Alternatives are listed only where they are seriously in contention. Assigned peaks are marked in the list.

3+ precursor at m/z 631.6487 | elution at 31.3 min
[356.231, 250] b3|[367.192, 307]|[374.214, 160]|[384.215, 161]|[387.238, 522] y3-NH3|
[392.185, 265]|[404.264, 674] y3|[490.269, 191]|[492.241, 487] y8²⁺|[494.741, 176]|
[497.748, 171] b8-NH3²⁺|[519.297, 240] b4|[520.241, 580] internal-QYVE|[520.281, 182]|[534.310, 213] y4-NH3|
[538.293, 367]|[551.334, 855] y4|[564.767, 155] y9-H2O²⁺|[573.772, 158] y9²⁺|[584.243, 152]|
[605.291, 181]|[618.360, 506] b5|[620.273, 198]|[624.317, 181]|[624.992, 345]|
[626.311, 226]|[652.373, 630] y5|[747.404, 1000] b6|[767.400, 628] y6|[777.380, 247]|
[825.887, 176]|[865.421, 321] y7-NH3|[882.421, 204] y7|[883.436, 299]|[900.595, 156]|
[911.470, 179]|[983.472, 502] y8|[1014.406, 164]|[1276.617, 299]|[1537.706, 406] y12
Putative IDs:
  KVQYVEYTDDTFTKR | 0.99
Modified residues: none; Elemental formula: C85H129N21O28; Precursor mass error: -3.9 ppm; Intensity explained: 65%; Bonds covered: 10 of 14; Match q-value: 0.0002; Neutral mass: 1891.924 Da

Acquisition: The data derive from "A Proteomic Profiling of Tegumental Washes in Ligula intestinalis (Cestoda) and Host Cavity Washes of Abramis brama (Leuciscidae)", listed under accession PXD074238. Sample conditions: extract: PBS wash with protease inhibitors. Protease: trypsin. The instrument was timsTOF Pro.